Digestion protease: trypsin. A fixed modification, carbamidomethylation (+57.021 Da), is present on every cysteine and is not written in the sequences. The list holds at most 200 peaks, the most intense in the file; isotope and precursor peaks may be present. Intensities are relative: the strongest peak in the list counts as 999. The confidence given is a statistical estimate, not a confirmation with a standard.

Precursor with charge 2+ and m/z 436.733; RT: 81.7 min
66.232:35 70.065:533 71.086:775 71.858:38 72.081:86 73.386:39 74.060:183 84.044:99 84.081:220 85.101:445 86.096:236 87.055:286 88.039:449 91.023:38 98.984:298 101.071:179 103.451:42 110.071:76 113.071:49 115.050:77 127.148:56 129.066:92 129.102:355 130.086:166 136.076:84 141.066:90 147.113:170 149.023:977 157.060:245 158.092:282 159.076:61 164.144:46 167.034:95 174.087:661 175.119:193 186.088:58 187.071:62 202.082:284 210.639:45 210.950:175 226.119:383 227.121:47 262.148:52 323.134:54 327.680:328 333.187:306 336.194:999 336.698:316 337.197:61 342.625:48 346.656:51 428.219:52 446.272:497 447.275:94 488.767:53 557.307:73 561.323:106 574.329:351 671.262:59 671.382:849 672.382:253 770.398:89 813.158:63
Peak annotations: 175.12 is y1 +R, 262.15 is y2 +S, 333.19 is y3 +A, 446.27 is y4 +L, 574.33 is y5 +Q, 671.38 is y6 +P, 336.19 is y6++, 202.08 is b2 +NS, 158.09 is y1-NH3, 557.31 is y5-NH3, 327.68 is y6-NH3++, 87.06 is a1, 174.09 is a2, 428.22 is parent-NH3++, 141.07 is internal AS-H2O, 159.08 is internal AS, 226.12 is internal PQ, 70.07 is P immonium, 84.04 is Q-NH3 immonium, 86.10 is L/I immonium, 101.07 is Q immonium, 227.12 is internal PQ isotope, 336.70 is y6++ isotope, 337.20 is y6++ 2nd isotope, 447.28 is y4 isotope, 672.38 is y6 isotope
Hits:
- NSPQLASR (near certain)
Modified residues: none | Chemical formula: C35H61N13O13 | Monoisotopic mass: 871.4512 Da | Order not fixed by the main ion series: N1-S2